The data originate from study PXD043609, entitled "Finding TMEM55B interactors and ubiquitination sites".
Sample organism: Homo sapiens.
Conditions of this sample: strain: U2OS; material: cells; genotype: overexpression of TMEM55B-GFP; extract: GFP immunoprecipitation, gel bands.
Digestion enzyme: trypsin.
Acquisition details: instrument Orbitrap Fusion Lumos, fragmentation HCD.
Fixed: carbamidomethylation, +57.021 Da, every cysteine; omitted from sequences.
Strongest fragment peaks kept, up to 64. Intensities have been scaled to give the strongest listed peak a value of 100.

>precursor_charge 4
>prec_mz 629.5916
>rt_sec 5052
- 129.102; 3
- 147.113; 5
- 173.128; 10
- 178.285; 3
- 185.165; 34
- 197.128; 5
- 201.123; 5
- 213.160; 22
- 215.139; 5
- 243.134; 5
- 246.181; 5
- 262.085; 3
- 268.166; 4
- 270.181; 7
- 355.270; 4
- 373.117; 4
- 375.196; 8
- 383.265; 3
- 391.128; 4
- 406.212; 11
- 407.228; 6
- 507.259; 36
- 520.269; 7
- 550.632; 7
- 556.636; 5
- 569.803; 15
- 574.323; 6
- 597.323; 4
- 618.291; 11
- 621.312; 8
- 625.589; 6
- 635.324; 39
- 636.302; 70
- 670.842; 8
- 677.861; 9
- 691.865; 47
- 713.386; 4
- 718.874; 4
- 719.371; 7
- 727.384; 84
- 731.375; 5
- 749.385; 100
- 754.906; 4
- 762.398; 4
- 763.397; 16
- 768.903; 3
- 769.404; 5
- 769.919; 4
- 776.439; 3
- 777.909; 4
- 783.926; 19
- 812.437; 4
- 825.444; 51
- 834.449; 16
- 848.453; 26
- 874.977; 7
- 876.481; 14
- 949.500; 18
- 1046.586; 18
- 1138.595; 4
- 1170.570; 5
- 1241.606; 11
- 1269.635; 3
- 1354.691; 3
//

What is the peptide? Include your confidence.
IVGNKNFHEVMLALTVLETCVK
Estimated confidence: 99%
Could also be: none

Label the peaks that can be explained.
| m/z | ion |
|---|---|
| 129.102 | y1-H2O |
| 147.113 | y1 |
| 173.128 | int. TV-CO |
| 185.165 | a2 |
| 197.128 | int. LT-H2O |
| 201.123 | int. TV |
| 213.160 | b2 |
| 215.139 | int. LT |
| 243.134 | int. LE |
| 246.181 | y2 |
| 262.085 | int. TC |
| 270.181 | b3 |
| 373.117 | int. ETC-H2O |
| 375.196 | y6++ |
| 391.128 | int. ETC |
| 406.212 | y3 |
| 507.259 | y4 |
| 520.269 | b9++ |
| 556.636 | b15+++ |
| 569.803 | b10++ |
| 618.291 | y5-H2O |
| 635.324 | b11++ |
| 636.302 | y5 |
| 691.865 | b12++ |
| 718.874 | b13-NH3++ |
| 719.371 | b13-NH3++ M+1 |
| 727.384 | b13++ |
| 731.375 | y6-H2O |
| 749.385 | y6 |
| 783.926 | b14++ |
| 825.444 | b15-H2O++ |
| 834.449 | b15++ |
| 848.453 | y7 |
| 874.977 | b16-H2O++ |
| 949.500 | y8 |
| 1138.595 | b10 |
| 1269.635 | b11 |